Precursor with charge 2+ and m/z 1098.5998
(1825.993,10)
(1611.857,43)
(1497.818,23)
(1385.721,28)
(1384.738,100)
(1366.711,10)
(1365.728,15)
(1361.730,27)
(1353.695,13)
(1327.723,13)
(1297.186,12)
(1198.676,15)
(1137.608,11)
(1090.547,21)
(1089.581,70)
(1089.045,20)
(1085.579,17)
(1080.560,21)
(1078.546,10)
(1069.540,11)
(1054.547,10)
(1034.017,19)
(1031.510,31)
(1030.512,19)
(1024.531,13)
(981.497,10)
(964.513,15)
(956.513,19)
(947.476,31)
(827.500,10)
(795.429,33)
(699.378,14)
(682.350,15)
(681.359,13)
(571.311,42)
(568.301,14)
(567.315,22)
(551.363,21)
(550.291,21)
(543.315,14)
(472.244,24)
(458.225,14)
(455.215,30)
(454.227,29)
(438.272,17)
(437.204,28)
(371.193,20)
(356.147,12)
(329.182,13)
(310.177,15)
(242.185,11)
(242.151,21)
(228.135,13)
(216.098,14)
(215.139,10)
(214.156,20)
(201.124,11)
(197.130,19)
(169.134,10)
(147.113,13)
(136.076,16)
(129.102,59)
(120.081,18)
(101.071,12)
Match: QLETINIGELEEYILKYK, very high
PTMs: none
Error: +5.7 ppm
Share of listed intensity explained: 61%
Bond coverage: 14 of 17
Taxon: Methanococcus maripaludis
Neutral mass: 2195.185 Da
Fragment assignments: 1384.738 = y11 | 1089.581 = precursor-H2O 2+ | 129.102 = y1-H2O | 1611.857 = y13 | 795.429 = b7-NH3 | 455.215 = b4-NH3 | 454.227 = b4-H2O | 472.244 = b4 | 1497.818 = y12 | 567.315 = b5-H2O | 551.363 = y4 | 242.151 = b2 | 214.156 = a2 | 371.193 = b3 | 197.130 = int(TI-H2O) | 1085.579 = y8 | 438.272 = y3 | 136.076 = imm. Y | 1198.676 = y9 | 682.350 = b6-NH3 | 310.177 = y2 | 568.301 = b5-NH3 | 458.225 = int(ETIN) | 699.378 = b6 | 329.182 = int(TIN) | 681.359 = b6-H2O | 1327.723 = y10 | 228.135 = int(IN) | 147.113 = y1 | 101.071 = a1 | 242.185 = int(LK) | 1366.711 = y11-H2O | 215.139 = int(TI) | 1825.993 = y15 | 981.497 = b9-NH3 | 827.500 = y6

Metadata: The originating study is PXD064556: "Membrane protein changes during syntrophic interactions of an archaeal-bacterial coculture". Species listed for the study: Nitratidesulfovibrio vulgaris str. Hildenborough and Methanococcus maripaludis S2. Conditions of this sample: treatment: monoculture; material: whole cells; medium: CCMA medium, anaerobic, 37 °C; time: stationary phase. Proteolysis: trypsin. Acquisition: HCD on Orbitrap Exploris 480.